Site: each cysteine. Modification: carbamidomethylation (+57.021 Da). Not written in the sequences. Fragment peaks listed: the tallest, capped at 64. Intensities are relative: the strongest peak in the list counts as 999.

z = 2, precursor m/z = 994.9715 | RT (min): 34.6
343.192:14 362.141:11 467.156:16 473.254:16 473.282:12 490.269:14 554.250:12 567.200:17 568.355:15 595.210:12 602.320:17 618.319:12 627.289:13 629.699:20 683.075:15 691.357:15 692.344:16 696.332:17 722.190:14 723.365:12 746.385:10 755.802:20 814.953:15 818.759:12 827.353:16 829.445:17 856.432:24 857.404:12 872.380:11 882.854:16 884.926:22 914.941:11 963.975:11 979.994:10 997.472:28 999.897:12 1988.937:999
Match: YDMGKVDGTLYGAELGGSR
Estimated confidence: 60%
Competing matches: none
Measured neutral mass: 1987.928 Da
Explained peaks:
343.192 14 unassigned
362.141 11 unassigned
467.156 16 b4
473.254 16 unassigned
473.282 12 unassigned
490.269 14 unassigned
554.250 12 unassigned
567.200 17 unassigned
568.355 15 unassigned
595.210 12 unassigned
602.320 17 unassigned
618.319 12 y6
627.289 13 unassigned
629.699 20 unassigned
683.075 15 unassigned
691.357 15 unassigned
692.344 16 unassigned
696.332 17 unassigned
722.190 14 unassigned
723.365 12 unassigned
746.385 10 y8
755.802 20 unassigned
814.953 15 unassigned
818.759 12 unassigned
827.353 16 unassigned
829.445 17 unassigned
856.432 24 unassigned
857.404 12 unassigned
872.380 11 unassigned
882.854 16 unassigned
884.926 22 unassigned
914.941 11 unassigned
963.975 11 unassigned
979.994 10 unassigned
997.472 28 unassigned
999.897 12 unassigned
1988.937 999 precursor

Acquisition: The analysed material came from Caulobacter vibrioides NA1000. Conditions of this sample: strain: NA1000; medium: PYE. The digesting enzyme was trypsin. What were the spectra measured on? timsTOF Pro.